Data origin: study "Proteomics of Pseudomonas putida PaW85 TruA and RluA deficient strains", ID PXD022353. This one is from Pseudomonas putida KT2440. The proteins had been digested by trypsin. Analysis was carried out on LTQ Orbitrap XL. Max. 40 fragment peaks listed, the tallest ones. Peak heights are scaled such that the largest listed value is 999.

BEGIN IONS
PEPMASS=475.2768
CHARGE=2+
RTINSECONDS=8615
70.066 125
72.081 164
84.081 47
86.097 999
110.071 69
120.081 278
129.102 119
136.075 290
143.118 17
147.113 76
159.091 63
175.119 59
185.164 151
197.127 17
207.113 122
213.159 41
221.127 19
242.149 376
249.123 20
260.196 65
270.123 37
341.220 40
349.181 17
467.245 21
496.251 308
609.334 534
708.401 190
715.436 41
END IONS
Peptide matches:
1) GALVLFSSR (almost certain, 99%)
Chemical formula: C43H72N12O12 | Calculated mass: 948.5393 Da | Precursor error: -0.2 ppm | Matched intensity: 73% | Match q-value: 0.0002 | Source protein: ATP-dependent DNA helicase DinG (dinG, Q88NS9) | Observed mass: 948.539 Da
Annotation: 175.119 (y1 +R); 349.181 (y3 +SS); 496.251 (y4 +F); 609.334 (y5 +L); 708.401 (y6 +V); 242.149 (b3 +GAL); 341.220 (b4 +V); 185.164 (internal-LV-CO); 213.159 (internal-LV); 72.081 (V immonium); 86.097 (L/I immonium); 120.081 (F immonium)